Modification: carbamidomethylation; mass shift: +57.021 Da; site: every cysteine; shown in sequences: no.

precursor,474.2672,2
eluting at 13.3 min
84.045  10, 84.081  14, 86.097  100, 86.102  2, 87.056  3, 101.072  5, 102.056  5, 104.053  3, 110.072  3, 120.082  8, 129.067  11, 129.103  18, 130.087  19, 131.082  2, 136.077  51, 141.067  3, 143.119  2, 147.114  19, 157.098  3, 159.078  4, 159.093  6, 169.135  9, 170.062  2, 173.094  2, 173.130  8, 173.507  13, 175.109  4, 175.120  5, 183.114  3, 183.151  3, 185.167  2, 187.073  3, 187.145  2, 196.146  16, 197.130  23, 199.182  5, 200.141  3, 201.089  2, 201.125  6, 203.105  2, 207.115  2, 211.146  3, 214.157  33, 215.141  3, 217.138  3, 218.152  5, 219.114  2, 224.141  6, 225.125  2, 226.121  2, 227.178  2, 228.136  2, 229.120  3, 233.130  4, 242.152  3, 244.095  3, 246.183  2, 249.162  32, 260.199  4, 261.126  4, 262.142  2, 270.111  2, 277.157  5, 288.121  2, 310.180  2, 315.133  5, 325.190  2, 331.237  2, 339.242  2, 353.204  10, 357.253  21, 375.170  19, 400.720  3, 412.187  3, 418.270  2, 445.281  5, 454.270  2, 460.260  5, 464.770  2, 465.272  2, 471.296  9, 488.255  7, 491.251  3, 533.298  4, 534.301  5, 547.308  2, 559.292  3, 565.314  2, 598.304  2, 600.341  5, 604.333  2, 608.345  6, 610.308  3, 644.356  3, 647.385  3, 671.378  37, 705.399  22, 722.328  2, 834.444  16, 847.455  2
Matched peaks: 147.114 y1, 260.199 y2, 357.253 y3, 471.296 y4, 600.341 y5, 671.378 y6, 834.444 y7, 277.157 b2, 129.103 y1-18, 130.087 y1-17, 339.242 y3-18, 454.270 y4-17, 249.162 a2, 173.094 internal AE-28, 183.151 internal PL-28, 201.089 internal AE, 211.146 internal PL, 244.095 internal EN, 315.133 internal AEN, 325.190 internal NPL, 412.187 internal AENP, 84.045 imm E-18, 84.081 imm K-17, 86.097 imm L/I, 87.056 imm N, 102.056 imm E, 136.077 imm Y
Peptide: LYAENPLK [very strong]
Modifications: none
Elemental formula: C44H70N10O13
Calculated mass: 946.5124 Da
Precursor error: +7.9 ppm
Intensity explained: 52%
Bonds covered: 7 of 7
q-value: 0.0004
Protein match: Urea amidolyase (DUR1,2, P32528)
Protein's organism: Saccharomyces cerevisiae
Measured neutral mass: 946.520 Da

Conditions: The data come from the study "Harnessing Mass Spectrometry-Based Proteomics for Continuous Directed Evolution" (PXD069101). The specimen is from Saccharomyces cerevisiae. Sample details: method: nano C18 LC, Orbitrap Fusion DDA, label-free. Protease used: trypsin. Note that fragmentation was by HCD.